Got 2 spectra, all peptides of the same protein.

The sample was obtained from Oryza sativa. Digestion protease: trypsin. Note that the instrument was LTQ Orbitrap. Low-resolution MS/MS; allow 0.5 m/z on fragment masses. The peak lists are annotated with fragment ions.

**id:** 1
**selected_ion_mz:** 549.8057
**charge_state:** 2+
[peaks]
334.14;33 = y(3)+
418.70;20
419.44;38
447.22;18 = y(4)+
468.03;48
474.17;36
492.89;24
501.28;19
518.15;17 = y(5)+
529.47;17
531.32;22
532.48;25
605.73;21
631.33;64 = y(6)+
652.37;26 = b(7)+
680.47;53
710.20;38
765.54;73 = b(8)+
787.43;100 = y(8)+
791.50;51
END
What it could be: {"TLPGVLALDEA": "99%"}

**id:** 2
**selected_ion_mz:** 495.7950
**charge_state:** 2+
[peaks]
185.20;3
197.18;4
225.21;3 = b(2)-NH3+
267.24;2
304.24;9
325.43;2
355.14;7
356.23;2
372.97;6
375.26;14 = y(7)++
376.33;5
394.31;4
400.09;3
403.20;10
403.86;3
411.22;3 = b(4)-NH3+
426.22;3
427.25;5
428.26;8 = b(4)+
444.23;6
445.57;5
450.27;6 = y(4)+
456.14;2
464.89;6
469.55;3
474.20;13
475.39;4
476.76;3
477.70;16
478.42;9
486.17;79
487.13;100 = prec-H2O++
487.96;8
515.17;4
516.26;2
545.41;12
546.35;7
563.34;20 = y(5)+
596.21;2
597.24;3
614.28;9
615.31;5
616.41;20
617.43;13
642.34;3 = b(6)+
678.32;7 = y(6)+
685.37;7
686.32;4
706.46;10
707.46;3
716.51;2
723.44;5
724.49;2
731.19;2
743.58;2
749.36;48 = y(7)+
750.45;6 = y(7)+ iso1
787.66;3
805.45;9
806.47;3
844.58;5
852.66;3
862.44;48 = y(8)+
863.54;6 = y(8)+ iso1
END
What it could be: {"KLADLTTTK": "99%"}

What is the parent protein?
Phosphoglycerate kinase (Os02g0169300, B9EZR6).

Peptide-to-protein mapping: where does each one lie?
KLADLTTTK (342-350), TLPGVLALDEA (392-402).

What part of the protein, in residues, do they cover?
5%, that is 20 of 402 residues.